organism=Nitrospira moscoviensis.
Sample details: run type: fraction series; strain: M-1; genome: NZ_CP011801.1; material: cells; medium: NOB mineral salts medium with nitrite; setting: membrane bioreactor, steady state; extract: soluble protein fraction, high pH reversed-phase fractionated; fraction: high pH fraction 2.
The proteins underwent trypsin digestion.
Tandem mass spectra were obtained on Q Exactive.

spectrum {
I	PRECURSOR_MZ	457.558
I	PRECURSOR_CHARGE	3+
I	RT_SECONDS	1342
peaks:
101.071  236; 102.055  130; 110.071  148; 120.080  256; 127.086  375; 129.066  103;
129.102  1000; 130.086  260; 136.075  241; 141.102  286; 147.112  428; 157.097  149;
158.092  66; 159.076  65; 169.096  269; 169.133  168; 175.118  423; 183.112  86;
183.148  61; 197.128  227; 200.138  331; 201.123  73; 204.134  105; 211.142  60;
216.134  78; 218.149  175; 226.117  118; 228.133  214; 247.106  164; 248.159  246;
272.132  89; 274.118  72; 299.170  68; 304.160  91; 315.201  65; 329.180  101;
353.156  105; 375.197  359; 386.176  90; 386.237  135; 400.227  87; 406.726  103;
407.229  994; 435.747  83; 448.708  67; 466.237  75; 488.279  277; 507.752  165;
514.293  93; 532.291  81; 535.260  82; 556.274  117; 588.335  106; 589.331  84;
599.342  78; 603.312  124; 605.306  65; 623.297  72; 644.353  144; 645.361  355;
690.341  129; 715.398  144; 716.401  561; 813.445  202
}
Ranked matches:
* ASHGLSQSDLAER | 0.99
Monoisotopic mass: 1369.6586 Da; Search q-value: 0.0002; Protein match: Putative Transcriptional regulator ModE (NITMOv2_1525, A0A0K2GAI8); Protein positions: 17-29; Precursor neutral mass: 1369.652 Da; Residues whose order the peaks leave open: A1-S2, H3-G4, S6-Q7
Explained peaks: {"Imm-Q": 101.071, "Imm-E": 102.055, "Imm-H": 110.071, "y1-NH3": 158.092, "b2": 159.076, "y1": 175.118, "y2": 304.160, "b4": 353.156, "y3": 375.197, "b5": 466.237, "y4": 488.279, "b6-H2O": 535.260, "y5": 603.312, "y6": 690.341}